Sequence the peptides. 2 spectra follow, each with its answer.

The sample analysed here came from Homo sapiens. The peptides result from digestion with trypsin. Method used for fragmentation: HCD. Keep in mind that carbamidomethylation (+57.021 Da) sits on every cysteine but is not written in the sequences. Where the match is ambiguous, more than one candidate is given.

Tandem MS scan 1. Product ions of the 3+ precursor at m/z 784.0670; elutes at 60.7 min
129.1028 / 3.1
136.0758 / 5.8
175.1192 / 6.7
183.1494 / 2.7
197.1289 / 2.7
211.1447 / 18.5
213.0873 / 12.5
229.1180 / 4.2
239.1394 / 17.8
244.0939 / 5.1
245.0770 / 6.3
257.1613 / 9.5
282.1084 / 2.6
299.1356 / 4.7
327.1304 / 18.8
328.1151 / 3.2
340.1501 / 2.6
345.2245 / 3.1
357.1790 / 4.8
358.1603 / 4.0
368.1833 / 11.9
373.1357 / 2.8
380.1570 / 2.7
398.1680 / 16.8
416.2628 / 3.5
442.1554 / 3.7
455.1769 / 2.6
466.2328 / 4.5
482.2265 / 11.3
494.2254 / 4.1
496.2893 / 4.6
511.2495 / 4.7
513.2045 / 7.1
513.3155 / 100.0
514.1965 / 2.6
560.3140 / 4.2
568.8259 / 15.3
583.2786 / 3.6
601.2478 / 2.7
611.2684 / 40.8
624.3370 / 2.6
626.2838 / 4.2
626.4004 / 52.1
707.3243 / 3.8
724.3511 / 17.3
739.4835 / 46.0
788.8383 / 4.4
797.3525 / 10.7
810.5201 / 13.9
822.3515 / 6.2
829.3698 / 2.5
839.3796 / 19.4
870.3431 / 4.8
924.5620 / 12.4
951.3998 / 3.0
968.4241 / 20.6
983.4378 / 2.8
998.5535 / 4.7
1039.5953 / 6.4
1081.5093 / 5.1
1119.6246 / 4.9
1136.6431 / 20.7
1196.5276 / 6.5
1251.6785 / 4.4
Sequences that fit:
1. [+42.0106]-TLENELDELDPDNALLPAGLR | 99%
Calculated mass: 2349.1700 Da
Precursor error: +3.9 ppm
Residues whose order the peaks leave open: T1-L9, G19-L20
Fragment assignments:
- 175.1192: y1
- 183.1494: LP-CO internal
- 211.1447: LP internal
- 213.0873: DP internal
- 229.1180: LD internal
- 239.1394: b2-H2O
- 244.0939: EN internal
- 245.0770: DE internal
- 257.1613: y5++
- 327.1304: PDN internal
- 328.1151: DPD internal
- 340.1501: ELD-H2O internal
- 345.2245: y3
- 357.1790: LEN internal
- 358.1603: ELD internal
- 368.1833: b3-H2O
- 373.1357: ENE internal
- 398.1680: PDNA internal
- 416.2628: y4
- 442.1554: DPDN internal
- 482.2265: b4-H2O
- 496.2893: y5-NH3
- 511.2495: PDNAL internal
- 513.3155: y5
- 560.3140: y11-NH3++
- 568.8259: y11++
- 611.2684: b5-H2O
- 624.3370: PDNALL internal
- 626.4004: y6
- 724.3511: b6-H2O
- 739.4835: y7
- 810.5201: y8
- 839.3796: b7-H2O
- 924.5620: y9
- 968.4241: b8-H2O
- 1039.5953: y10
- 1081.5093: b9-H2O
- 1119.6246: y11-NH3
- 1136.6431: y11
- 1196.5276: b10-H2O
- 1251.6785: y12

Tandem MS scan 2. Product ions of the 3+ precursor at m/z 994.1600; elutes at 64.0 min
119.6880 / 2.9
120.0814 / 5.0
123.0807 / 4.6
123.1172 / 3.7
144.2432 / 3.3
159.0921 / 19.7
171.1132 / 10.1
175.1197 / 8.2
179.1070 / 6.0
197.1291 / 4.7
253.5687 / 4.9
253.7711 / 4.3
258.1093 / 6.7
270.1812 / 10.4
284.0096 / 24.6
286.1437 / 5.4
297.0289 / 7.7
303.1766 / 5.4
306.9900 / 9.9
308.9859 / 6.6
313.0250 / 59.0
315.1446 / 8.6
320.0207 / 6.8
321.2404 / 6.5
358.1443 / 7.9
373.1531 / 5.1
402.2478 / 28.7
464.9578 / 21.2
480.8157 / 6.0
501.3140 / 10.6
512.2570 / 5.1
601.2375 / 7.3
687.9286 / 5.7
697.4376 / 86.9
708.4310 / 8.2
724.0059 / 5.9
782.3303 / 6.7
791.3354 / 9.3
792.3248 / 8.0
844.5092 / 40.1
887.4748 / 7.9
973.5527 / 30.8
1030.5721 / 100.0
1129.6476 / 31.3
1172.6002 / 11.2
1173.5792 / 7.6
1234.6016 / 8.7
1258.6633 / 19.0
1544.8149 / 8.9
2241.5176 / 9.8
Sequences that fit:
1. GLVPMEENSIYSSWQEVGEFPVVVQR isolated at M+1 | 85%
Calculated mass: 2978.4484 Da
Residues whose order the peaks leave open: G1-L2, P4-Q15, P21-V22
Fragment assignments:
- 120.0814: Imm-F
- 159.0921: Imm-W
- 171.1132: b2
- 175.1197: y1
- 197.1291: VP internal
- 258.1093: QE internal
- 270.1812: b3
- 303.1766: y2
- 315.1446: WQ internal
- 358.1443: PME internal
- 402.2478: y3
- 501.3140: y4
- 697.4376: y6
- 844.5092: y7
- 973.5527: y8
- 1030.5721: y9
- 1129.6476: y10
- 1258.6633: y11